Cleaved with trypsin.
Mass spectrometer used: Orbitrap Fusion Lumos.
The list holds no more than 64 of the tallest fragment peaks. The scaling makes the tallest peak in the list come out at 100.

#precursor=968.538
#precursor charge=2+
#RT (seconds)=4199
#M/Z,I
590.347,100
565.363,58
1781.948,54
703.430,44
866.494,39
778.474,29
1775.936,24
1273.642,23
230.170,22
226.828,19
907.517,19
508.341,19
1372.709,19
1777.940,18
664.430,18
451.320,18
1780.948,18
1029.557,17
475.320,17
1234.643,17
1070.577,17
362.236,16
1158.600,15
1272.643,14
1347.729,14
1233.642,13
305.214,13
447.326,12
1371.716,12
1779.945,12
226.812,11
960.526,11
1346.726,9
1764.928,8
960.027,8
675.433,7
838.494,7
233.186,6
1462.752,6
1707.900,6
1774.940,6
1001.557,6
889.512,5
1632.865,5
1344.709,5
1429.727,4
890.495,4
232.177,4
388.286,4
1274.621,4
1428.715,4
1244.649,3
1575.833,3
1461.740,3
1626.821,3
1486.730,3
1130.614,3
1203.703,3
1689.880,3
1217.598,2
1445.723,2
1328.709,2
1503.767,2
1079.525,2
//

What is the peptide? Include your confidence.
[TMTpro]-GIDIYYENVGGK[TMTpro]
How sure: 99%

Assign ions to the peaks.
{"590.347": "b3", "565.363": "y3", "703.430": "b4", "866.494": "b5", "778.474": "y5", "907.517": "y6", "508.341": "y2", "1372.709": "b9 isotope", "664.430": "y4", "451.320": "y1", "1029.557": "b6", "475.320": "b2", "1234.643": "y8 isotope", "1070.577": "y7", "362.236": "b1", "1158.600": "b7", "1272.643": "b8", "1347.729": "y9 isotope", "1233.642": "y8", "305.214": "whole tag", "447.326": "a2", "1371.716": "b9", "960.526": "precursor-NH3²⁺ isotope", "1346.726": "y9", "960.027": "precursor-NH3²⁺", "675.433": "a4", "838.494": "a5", "1001.557": "a6", "889.512": "y6-H2O", "890.495": "y6-NH3", "1244.649": "a8", "1328.709": "y9-H2O"}

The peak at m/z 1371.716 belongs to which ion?
m/z 1371.716 is identified as b9, representing the first 9 residues (GIDIYYENV), charge 1+.

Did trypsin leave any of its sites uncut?
No missed cleavages.

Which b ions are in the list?
b1, b2, b3, b4, b5, b6, b7, b8 and b9.

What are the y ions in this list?
y1, y2, y3, y4, y5, y6, y7, y8 and y9.